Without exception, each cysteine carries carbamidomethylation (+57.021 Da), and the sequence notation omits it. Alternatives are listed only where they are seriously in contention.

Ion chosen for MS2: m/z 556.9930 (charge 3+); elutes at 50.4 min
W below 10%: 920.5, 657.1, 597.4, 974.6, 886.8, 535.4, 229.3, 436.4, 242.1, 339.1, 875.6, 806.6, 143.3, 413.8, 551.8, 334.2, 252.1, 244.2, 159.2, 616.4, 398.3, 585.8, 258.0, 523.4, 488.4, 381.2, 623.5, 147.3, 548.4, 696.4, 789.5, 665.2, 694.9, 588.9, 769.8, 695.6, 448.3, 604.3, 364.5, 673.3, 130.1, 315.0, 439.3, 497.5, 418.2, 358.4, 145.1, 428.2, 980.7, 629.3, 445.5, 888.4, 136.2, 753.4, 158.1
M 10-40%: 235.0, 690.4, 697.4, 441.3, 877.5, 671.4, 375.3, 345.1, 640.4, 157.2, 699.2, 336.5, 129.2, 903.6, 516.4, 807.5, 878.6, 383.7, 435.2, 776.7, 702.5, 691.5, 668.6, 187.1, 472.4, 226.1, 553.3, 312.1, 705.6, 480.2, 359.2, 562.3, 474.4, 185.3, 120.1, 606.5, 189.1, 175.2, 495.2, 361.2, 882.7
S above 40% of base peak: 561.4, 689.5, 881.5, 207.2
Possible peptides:
#1 ALKPITAADVQSVTVR, 99%
Modifications: none
Elemental formula: C73H129N21O23
Theoretical neutral mass: 1667.9570 Da
Precursor mass error: +0.1 ppm
Explained intensity: 34%
Cleavages seen: 9 of 15
Taxon: Methylorubrum extorquens
Neutral mass: 1667.957 Da
Peak assignments:
561.4,y5+
689.5,y6+
881.5,b9+
690.4,y6+ isotope
441.3,b9++
671.4,y6-H2O+
375.3,y3+
903.6,y8+
383.7,b8++
562.3,y5+ isotope
474.4,y4+
185.3,b2+
606.5,b6-H2O+
175.2,y1+
882.7,b9+ isotope
974.6,y9+
695.6,b7+
980.7,b10+

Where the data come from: Organism(s): Methylorubrum extorquens PA1. The sample: strain: PA1; material: bacterial cells. The proteins had been digested by trypsin. The mass spectrometer used was Orbitrap Fusion, with HCD as the fragmentation method. Fragment m/z values are accurate only to about 0.5.